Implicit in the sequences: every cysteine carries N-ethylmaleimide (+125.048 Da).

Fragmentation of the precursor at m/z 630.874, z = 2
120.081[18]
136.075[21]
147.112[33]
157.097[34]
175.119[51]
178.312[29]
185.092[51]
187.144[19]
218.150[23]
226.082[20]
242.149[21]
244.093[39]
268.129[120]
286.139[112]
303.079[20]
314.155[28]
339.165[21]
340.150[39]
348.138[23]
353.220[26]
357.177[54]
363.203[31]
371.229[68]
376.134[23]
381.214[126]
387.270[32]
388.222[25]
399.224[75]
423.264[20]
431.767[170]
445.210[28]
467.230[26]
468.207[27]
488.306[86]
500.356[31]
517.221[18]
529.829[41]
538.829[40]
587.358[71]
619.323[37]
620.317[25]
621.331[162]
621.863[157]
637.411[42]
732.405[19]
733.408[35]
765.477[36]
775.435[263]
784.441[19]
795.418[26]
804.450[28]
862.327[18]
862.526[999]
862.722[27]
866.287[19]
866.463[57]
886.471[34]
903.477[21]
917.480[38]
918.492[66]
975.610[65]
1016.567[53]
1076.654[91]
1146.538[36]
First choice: SPTLPQHLLVR [confident]
Mods: none
Theoretical neutral mass: 1259.7350 Da
Share of listed intensity explained: 61%
Bond coverage: 9 of 10
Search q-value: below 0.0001
Neutral mass: 1259.733 Da
Specificity: one end was not made by the enzyme
Order not shown by the fragments: L9-V10
Marked peaks:
120.081[18] n/a
136.075[21] n/a
147.112[33] n/a
157.097[34] a(2)
175.119[51] y(1)
178.312[29] n/a
185.092[51] b(2)
187.144[19] n/a
218.150[23] n/a
226.082[20] n/a
242.149[21] n/a
244.093[39] n/a
268.129[120] b(3)-H2O
286.139[112] b(3)
303.079[20] n/a
314.155[28] n/a
339.165[21] n/a
340.150[39] n/a
348.138[23] n/a
353.220[26] n/a
357.177[54] n/a
363.203[31] n/a
371.229[68] a(4)
376.134[23] n/a
381.214[126] b(4)-H2O
387.270[32] y(3)
388.222[25] n/a
399.224[75] b(4)
423.264[20] n/a
431.767[170] y(7)++
445.210[28] n/a
467.230[26] n/a
468.207[27] n/a
488.306[86] y(8)++
500.356[31] y(4)
517.221[18] n/a
529.829[41] y(9)-H2O++
538.829[40] y(9)++
587.358[71] y(10)++
619.323[37] n/a
620.317[25] n/a
621.331[162] n/a
621.863[157] precursor-H2O++
637.411[42] y(5)
732.405[19] n/a
733.408[35] n/a
765.477[36] y(6)
775.435[263] n/a
784.441[19] n/a
795.418[26] n/a
804.450[28] n/a
862.327[18] n/a
862.526[999] y(7)
862.722[27] n/a
866.287[19] n/a
866.463[57] n/a
886.471[34] n/a
903.477[21] n/a
917.480[38] n/a
918.492[66] n/a
975.610[65] y(8)
1016.567[53] n/a
1076.654[91] y(9)
1146.538[36] n/a

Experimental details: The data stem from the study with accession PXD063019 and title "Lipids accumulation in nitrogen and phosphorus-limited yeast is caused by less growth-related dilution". The study covers Yarrowia lipolytica and Rhodotorula toruloides. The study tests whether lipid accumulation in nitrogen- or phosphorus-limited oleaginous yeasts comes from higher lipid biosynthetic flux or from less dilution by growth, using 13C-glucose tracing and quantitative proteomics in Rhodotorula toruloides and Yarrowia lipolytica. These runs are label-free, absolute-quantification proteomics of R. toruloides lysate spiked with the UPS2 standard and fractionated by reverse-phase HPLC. Sample conditions: strain: IFO0880; material: cells; method: label-free data-dependent acquisition, Orbitrap Fusion Lumos. Peptides were generated by digestion with trypsin. Fragmentation was carried out by HCD.